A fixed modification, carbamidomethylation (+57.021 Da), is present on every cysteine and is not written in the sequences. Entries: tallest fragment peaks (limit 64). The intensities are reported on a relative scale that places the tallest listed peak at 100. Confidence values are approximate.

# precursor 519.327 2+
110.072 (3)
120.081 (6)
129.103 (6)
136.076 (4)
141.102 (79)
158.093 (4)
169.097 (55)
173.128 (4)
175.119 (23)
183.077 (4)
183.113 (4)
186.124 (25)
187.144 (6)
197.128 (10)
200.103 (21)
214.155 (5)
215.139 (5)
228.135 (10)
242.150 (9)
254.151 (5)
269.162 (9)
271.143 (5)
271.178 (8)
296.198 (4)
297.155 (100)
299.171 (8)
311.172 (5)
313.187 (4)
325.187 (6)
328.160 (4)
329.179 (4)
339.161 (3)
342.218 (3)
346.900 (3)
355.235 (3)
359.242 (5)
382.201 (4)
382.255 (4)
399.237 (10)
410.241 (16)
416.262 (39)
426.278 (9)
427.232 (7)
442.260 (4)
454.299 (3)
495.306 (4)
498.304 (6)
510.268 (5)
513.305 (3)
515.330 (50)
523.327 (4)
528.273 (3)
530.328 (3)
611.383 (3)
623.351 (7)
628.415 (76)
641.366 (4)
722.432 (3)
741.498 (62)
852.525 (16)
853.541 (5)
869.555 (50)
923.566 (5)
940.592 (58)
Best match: VNVPLNIIR
Assignment confidence: high
Formula: C47H84N14O12
Intensity explained: 25%
Bond coverage: 4 of 8
Source protein: Interferon-inducible protein AIM2 (AIM2, O14862)
Residues the ladder does not order: V1-V3, N6-I8
Assigned peaks:
175.119	y(1)
515.330	y(4)
628.415	y(5)
313.187	b(3)
410.241	b(4)
523.327	b(5)
158.093	y(1)-NH3
271.178	y(2)-NH3
498.304	y(4)-NH3
611.383	y(5)-NH3
186.124	a(2)
311.172	int NVP
325.187	int PLN

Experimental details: Species: Homo sapiens. Sample conditions: material: urine; method: Orbitrap Exploris 480, FAIMS 3 compensation voltages, 180 min gradient. The digesting enzyme was trypsin. Note that fragmentation was by HCD.